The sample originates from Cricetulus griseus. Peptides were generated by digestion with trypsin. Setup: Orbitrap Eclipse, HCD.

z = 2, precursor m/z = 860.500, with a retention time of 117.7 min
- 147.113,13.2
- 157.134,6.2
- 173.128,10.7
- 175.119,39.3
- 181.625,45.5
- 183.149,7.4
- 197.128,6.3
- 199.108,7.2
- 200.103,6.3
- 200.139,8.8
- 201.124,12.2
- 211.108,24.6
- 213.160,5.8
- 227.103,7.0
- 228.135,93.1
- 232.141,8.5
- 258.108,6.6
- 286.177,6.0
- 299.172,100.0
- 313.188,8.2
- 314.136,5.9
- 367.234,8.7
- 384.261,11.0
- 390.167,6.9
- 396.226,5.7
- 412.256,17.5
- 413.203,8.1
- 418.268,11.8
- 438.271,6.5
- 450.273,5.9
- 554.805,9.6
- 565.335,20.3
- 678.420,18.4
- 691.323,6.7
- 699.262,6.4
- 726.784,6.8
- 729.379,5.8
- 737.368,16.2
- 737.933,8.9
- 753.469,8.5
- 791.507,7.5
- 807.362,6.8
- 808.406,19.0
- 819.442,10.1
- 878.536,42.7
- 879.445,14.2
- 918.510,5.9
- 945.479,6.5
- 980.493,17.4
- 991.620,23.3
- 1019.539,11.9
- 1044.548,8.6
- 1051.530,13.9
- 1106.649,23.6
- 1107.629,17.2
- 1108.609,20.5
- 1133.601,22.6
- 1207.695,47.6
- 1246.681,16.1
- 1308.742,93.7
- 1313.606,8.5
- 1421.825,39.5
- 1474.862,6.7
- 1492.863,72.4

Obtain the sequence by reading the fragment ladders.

The precursor ion at m/z 860.500 carries charge 2+, so its neutral mass is 1718.985 Da.

y series, C-terminal residue first, counted from water plus a proton (19.018):
y1 147.113: +128.095 = K
y 418.268: +271.155 = a stretch that the mass alone does not identify
y 565.335: +147.067 = F
y 678.420: +113.085 = L/I
y 791.507: +113.087 = L/I
y 878.536: +87.029 = S
y 991.620: +113.084 = L/I
y 1106.649: +115.029 = D
y 1207.695: +101.046 = T
y 1308.742: +101.047 = T
y 1421.825: +113.083 = L/I
y 1492.863: +71.038 = A
From the last y ion to the intact peptide (MH+): 227.13 = perhaps A + R, or L/I + N, or Q + V (order unknown)

The b ladder begins at 1.007 (a proton) and is read from the N-terminus:
b2 228.135: +227.128 = perhaps A + R, or L/I + N, or Q + V (order unknown)
b3 299.172: +71.037 = A
b4 412.256: +113.084 = L/I
b 729.379: +317.123 = perhaps M + W (order unknown)

From these steps alone: <227.128>ALTTDLSLLF<271.155>K. Each L may be isoleucine.

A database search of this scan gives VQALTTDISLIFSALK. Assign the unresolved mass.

Gap 227.128 -> VQ (227.127)
Gap 271.155 -> SAL (271.153)
The peptide's calculated mass is 1718.982 Da.

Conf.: confident, 99%
Labelled peaks: 147.113 (y1) | 173.128 (internal IS-28) | 200.103 (internal QA) | 200.139 (a2) | 201.124 (internal IS) | 211.108 (b2-17) | 228.135 (b2) | 286.177 (internal ALT) | 299.172 (b3) | 313.188 (internal QAL) | 384.261 (a4) | 412.256 (b4) | 418.268 (y4) | 565.335 (y5) | 678.420 (y6) | 729.379 (b7) | 737.933 (y14-18(2+)) | 791.507 (y7) | 878.536 (y8) | 991.620 (y9) | 1106.649 (y10) | 1207.695 (y11) | 1308.742 (y12) | 1421.825 (y13) | 1474.862 (y14-18) | 1492.863 (y14)
Looks chimeric with: AMGTLLNTVITEMIGR [z=2] - 175.119 (y1) | 232.141 (y2) | 819.442 (y7) | 918.510 (y8) | 1133.601 (y10) | 1246.681 (y11)